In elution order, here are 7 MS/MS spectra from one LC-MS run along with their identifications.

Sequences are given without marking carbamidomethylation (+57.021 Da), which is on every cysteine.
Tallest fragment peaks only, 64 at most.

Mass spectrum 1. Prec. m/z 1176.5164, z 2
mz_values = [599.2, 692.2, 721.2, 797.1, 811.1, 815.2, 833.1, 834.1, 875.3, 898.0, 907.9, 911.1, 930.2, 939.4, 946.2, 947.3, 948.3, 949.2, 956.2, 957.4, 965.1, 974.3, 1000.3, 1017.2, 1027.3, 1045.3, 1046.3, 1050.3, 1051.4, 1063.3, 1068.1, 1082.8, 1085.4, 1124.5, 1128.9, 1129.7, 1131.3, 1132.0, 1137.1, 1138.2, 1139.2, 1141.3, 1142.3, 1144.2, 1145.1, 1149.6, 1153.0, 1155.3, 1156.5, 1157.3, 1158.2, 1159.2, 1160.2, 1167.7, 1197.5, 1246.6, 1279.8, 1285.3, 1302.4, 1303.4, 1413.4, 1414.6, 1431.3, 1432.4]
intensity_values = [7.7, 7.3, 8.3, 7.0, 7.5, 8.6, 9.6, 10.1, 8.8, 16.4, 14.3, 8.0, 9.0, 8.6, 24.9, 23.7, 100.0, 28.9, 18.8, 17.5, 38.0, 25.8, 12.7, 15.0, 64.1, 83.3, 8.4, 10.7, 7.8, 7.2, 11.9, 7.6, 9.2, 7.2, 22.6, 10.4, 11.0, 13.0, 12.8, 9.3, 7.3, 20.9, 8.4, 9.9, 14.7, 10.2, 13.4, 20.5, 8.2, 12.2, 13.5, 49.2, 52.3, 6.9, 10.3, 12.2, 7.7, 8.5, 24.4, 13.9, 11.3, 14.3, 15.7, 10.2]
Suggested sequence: VKSEYNSLEFSEQCTNCEK
Confidence: strong, 90%
Theoretical neutral mass: 2351.0046 Da; Bonds covered: 8 of 18
Peaks accounted for:
811.1,y6
939.4,y7
1068.1,y8
1155.3,y9
1302.4,y10
1431.3,y11
1063.3,y17++
721.2,b6
1197.5,b10
599.2,b10++
1285.3,y10-NH3
1050.3,b9 or y8-H2O
1413.4,b12 or y11-H2O
1167.7,precursor-H2O++
1156.5,y9 iso1
1303.4,y10 iso1
1432.4,y11 iso1

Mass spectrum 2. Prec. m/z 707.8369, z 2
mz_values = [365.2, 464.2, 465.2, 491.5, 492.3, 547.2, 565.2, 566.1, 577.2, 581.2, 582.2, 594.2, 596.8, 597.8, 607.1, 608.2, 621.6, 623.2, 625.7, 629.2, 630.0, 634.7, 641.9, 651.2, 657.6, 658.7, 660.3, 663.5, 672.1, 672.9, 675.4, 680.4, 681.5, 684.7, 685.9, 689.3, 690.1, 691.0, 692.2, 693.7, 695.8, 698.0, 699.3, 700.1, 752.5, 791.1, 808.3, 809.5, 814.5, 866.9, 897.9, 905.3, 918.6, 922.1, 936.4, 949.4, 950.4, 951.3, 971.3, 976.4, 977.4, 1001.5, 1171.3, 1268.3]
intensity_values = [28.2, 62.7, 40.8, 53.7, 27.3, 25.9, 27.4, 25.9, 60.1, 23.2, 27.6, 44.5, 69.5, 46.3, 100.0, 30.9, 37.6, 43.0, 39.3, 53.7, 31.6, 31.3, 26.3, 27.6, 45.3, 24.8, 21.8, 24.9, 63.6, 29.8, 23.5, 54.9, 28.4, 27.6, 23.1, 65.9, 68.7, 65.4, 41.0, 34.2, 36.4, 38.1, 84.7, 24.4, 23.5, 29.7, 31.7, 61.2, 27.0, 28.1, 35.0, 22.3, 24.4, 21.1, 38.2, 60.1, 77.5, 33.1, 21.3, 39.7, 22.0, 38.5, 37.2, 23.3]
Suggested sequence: AMFEQVDTAFQK
Confidence: very strong, 98%
Theoretical neutral mass: 1413.6599 Da; Bonds covered: 5 of 11
Peaks accounted for:
594.2,y5
808.3,y7
936.4,y8
922.1,b8
1268.3,b11
905.3,b8-NH3
607.1,b5 or y10++

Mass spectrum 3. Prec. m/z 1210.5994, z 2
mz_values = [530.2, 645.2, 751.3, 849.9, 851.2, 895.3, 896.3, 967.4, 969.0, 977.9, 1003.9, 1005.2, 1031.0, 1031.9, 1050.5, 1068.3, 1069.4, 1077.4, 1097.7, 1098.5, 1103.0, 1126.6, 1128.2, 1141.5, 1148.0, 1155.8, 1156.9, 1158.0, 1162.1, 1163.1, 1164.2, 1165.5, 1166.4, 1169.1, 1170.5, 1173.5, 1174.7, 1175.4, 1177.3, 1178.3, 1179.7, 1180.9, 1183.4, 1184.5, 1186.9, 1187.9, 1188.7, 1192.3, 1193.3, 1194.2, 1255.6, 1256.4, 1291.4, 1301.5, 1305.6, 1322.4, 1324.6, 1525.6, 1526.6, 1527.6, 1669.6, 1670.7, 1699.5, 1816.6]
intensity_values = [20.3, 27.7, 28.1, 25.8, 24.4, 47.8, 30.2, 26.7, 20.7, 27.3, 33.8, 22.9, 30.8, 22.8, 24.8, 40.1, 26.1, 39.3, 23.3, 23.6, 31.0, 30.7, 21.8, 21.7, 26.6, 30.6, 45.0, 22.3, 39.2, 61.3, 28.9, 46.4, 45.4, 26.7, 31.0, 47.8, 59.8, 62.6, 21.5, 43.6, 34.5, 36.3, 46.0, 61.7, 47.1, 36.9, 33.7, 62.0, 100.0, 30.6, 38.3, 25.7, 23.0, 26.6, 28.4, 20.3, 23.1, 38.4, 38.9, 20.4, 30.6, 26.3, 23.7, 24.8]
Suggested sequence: APVQAHFGELDNFVGFSDVTAAK
Confidence: strong, 90%
Theoretical neutral mass: 2419.1808 Da; Bonds covered: 9 of 22
Peaks accounted for:
895.3,y9
1141.5,y11
1255.6,y12
1669.6,y16
977.9,y18++
1077.4,y20++
1126.6,y21++
1175.4,y22++
751.3,b7
1050.5,b10
1165.5,b11
1525.6,b14
1816.6,b17 or y17
896.3,y9 iso1
1256.4,y12 iso1
1526.6,b14 iso1
1670.7,y16 iso1

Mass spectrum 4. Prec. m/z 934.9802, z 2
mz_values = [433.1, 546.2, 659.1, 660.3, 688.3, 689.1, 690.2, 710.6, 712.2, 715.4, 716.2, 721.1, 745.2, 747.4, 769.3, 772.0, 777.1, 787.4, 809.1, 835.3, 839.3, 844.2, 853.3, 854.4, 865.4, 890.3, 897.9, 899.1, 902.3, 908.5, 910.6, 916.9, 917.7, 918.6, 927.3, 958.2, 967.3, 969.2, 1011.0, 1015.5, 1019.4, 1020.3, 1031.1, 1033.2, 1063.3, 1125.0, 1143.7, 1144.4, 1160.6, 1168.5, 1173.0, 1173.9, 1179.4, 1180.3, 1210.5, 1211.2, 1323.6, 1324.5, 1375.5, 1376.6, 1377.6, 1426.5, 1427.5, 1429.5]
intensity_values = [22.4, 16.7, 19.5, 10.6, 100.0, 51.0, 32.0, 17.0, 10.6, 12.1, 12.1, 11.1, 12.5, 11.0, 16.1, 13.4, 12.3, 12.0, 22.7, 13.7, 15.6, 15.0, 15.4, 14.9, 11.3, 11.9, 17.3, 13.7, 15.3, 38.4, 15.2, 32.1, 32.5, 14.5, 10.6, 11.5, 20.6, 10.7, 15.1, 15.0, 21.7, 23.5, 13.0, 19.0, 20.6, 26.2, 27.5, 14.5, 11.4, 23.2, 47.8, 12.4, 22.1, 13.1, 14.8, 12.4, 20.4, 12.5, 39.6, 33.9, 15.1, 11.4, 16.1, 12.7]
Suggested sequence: (pyro)-QALHLLQDNYPEFVAK
Confidence: very strong, 99%
Theoretical neutral mass: 1867.9468 Da; Bonds covered: 6 of 15
Peaks accounted for:
853.3,y7
967.3,y8
1210.5,y10
1323.6,y11
433.1,b4
546.2,b5
659.1,b6
902.3,b8
1179.4,b10
769.3,b7-H2O
787.4,b7 or y13++
660.3,b6 iso1
1180.3,b10 iso1
1324.5,y11 iso1

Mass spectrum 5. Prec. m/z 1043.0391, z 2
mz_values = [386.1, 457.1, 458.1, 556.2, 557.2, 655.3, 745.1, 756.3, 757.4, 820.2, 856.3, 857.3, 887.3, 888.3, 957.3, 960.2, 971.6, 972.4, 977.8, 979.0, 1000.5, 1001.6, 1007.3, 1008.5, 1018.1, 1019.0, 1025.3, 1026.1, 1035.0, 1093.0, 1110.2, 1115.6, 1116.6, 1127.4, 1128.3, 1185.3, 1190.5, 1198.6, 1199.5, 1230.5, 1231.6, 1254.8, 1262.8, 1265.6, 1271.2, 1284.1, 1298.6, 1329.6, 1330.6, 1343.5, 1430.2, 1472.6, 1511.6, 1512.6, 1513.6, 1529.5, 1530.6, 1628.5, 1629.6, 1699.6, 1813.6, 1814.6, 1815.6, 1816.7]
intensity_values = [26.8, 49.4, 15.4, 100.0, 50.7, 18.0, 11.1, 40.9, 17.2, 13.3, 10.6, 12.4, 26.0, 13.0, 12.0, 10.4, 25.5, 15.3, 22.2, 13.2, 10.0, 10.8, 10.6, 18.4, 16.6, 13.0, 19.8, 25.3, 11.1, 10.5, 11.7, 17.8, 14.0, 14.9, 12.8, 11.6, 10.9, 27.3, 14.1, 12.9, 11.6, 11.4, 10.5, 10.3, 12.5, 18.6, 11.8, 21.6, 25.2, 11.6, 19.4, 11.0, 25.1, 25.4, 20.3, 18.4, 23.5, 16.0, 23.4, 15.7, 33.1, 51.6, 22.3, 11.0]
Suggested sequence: AGELTAAELDNLMTVVANPR
Confidence: very strong, 99%
Theoretical neutral mass: 2084.0572 Da; Bonds covered: 10 of 19
Peaks accounted for:
386.1,y3
457.1,y4
556.2,y5
655.3,y6
756.3,y7
887.3,y8
1000.5,y9
1007.3,y19++
856.3,b9
1198.6,b12
1329.6,b13
1529.5,b15
1628.5,b16
1699.6,b17
1813.6,b18
1511.6,b15-H2O
1512.6,b15-NH3
458.1,y4 iso1
757.4,y7 iso1
888.3,y8 iso1
1199.5,b12 iso1
1513.6,b15-NH3 iso1

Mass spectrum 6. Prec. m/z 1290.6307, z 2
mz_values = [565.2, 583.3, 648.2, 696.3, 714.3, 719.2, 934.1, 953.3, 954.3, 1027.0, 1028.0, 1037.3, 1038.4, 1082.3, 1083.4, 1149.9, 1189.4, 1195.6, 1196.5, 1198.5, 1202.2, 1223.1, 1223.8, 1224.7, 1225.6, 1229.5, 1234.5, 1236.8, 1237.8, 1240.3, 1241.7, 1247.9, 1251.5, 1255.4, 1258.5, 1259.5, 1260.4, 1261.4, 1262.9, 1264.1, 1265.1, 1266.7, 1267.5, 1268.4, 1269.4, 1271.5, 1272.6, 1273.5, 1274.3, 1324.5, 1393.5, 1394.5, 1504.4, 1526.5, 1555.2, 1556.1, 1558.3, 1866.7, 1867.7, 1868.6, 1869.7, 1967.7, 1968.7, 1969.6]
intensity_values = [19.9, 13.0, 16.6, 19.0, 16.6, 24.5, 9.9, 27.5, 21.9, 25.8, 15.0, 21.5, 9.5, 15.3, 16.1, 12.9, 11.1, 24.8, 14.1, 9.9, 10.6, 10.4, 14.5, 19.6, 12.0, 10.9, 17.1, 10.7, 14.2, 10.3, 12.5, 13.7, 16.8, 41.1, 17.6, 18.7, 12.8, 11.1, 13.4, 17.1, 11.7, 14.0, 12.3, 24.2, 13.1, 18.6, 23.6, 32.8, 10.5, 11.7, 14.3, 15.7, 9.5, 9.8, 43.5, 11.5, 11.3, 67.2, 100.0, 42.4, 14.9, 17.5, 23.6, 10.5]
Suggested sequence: ALSVELTPDEMAQLESFASADEVK
Confidence: strong, 90%
Theoretical neutral mass: 2579.2313 Da; Bonds covered: 10 of 23
Peaks accounted for:
648.2,y6
719.2,y7
953.3,y9
1082.3,y10
1195.6,y11
1394.5,y13
1866.7,y17
1967.7,y18
1198.5,y22++
1255.4,y23++
714.3,b7
696.3,b7-H2O
1229.5,a12
1196.5,y11 iso1
1968.7,y18 iso1

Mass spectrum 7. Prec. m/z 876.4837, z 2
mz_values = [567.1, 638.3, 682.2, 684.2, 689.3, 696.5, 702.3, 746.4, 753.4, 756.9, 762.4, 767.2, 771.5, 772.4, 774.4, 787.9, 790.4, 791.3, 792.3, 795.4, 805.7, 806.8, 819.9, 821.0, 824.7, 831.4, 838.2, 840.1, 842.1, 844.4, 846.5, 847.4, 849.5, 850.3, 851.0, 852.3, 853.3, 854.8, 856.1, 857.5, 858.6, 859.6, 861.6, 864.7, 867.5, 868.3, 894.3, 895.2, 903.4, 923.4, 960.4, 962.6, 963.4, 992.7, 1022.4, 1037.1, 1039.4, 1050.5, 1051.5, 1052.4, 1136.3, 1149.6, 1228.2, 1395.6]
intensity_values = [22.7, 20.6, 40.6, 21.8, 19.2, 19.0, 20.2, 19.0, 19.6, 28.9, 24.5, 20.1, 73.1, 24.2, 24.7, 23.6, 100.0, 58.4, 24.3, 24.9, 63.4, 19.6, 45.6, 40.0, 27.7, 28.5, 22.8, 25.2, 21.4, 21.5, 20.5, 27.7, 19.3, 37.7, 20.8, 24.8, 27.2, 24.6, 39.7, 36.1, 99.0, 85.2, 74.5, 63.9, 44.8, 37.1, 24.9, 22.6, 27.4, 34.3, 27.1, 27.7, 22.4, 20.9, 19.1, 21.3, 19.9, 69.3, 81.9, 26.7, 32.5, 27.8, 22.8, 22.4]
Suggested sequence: LPFSGTVFLSLNDLTK
Confidence: strong, 90%
Theoretical neutral mass: 1750.9505 Da; Bonds covered: 6 of 15
Peaks accounted for:
790.4,y7
903.4,y8
1050.5,y9
1149.6,y10
771.5,y14++
819.9,y15++
702.3,b7
849.5,b8
962.6,b9
831.4,b8-H2O
867.5,precursor-H2O++
791.3,y7 iso1

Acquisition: Untargeted LC-MS runs of samples labelled Opuntia (prickly pear cactus), in two groups coded E and EndoR that were acquired on different occasions. Peptides were generated by digestion with trypsin. Method used for fragmentation: CID. Fragment tolerance: 0.5 m/z.